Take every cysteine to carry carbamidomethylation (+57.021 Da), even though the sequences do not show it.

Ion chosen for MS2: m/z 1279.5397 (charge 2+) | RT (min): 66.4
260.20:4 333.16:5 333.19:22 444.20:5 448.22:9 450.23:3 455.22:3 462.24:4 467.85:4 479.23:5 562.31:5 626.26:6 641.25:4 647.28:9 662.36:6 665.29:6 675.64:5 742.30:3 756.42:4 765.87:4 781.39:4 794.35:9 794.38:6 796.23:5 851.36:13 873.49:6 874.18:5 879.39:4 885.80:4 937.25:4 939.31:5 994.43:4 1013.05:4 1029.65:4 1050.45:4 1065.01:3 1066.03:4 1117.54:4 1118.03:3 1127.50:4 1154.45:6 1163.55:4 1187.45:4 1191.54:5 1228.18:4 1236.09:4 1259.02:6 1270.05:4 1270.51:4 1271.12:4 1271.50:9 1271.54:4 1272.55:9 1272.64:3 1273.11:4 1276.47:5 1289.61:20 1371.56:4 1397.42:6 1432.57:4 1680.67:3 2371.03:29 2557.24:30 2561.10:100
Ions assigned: [(333.19, "y2"), (448.22, "y3"), (662.36, "y5"), (879.39, "y7"), (994.43, "y8"), (1154.45, "y9"), (665.29, "b6"), (794.35, "b7"), (851.36, "b8"), (1289.61, "b12"), (647.28, "b6-H2O")]
Candidate: ADPFSFEGPEIVDCDGCTIDWK
Confidence: very likely
Calculated monoisotopic mass: 2557.0777 Da
Error: -5.0 ppm
Matched intensity: 22%
Bond coverage: 10 of 21
Source protein: Nucleosome assembly protein 1-like 4 (NAP1L4, Q99733)
Protein's organism: Homo sapiens
Residues whose order the peaks leave open: A1-F6, P9-V12, G16-C17, T18-I19, W21-K22

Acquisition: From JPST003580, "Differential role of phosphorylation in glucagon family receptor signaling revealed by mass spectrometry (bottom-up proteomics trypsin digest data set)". The sample comes from Homo sapiens. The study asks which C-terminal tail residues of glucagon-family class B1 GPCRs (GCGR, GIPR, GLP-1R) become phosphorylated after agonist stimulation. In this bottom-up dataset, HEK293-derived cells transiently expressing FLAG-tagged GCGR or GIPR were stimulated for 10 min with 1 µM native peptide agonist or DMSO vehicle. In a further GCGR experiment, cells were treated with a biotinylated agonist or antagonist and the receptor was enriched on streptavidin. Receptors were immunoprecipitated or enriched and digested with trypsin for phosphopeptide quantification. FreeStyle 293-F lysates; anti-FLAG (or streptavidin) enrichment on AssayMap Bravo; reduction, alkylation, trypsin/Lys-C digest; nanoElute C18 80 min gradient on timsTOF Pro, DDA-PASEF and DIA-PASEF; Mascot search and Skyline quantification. Sample details: strain: FreeStyle 293-F; material: cells; treatment: biotinylated GCGR agonist; dose: 1 µM; time: 10 min. Proteins were subjected to digestion with trypsin.